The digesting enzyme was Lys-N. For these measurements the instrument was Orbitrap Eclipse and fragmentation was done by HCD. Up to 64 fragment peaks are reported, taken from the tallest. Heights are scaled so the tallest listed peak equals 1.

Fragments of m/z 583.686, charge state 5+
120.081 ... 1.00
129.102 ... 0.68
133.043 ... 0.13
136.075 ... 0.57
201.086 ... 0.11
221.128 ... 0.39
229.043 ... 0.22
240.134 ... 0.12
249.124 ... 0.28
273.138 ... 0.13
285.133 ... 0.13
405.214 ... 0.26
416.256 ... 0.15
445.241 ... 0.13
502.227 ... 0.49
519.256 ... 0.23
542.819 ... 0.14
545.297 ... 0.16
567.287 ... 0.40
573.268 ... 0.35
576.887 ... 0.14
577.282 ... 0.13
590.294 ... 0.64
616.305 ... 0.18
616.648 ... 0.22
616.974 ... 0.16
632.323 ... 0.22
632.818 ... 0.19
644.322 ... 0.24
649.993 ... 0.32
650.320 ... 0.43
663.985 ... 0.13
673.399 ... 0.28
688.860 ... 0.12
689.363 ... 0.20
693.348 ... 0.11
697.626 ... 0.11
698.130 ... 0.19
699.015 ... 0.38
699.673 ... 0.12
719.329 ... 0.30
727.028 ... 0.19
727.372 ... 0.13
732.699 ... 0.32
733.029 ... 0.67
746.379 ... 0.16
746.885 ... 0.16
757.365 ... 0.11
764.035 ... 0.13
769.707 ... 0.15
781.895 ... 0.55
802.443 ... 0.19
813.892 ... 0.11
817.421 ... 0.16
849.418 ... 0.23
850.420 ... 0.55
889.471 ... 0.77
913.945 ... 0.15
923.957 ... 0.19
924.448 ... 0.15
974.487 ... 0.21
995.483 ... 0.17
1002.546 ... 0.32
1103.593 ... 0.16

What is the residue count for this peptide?
It has 24 residues.

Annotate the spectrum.
416.256 (y3 +RQI), 545.297 (y4 +E), 673.399 (y5 +K), 802.443 (y6 +E), 889.471 (y7 +S), 445.241 (y7++), 1002.546 (y8 +L), 1103.593 (y9 +T), 632.323 (y10++ +C[+57.0215]), 688.860 (y11++ +I), 746.379 (y12++ +D), 781.895 (y13++ +A), 850.420 (y14++ +H), 567.287 (y14+++), 923.957 (y15++ +F), 616.305 (y15+++), 974.487 (y16++ +T), 649.993 (y16+++), 699.015 (y17+++ +F), 732.699 (y18+++ +T), 405.214 (b3 +KEF), 519.256 (b4 +N), 590.294 (b5 +A), 719.329 (b6 +E), 240.134 (b2-H2O), 502.227 (b4-NH3), 573.268 (b5-NH3), 201.086 (int. AE), 221.128 (int. TF-CO), 249.124 (int. TF), 285.133 (int. FH), 120.081 (imm(F)), 133.043 (imm(C(cam))), 689.363 (y11++ isotope), 733.029 (y18+++ isotope), 746.885 (y12++ isotope)

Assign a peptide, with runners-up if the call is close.
KEFNAETFTFHADIC[+57.0215]TLSEKERQI
Conf.: 0.99

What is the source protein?
Albumin (ALB, P02768), residues 524 to 547.

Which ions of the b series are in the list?
b3, b4, b5 and b6.

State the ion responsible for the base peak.
Ion: imm(F). m/z: 120.081. Corresponds to the immonium ion of phenylalanine.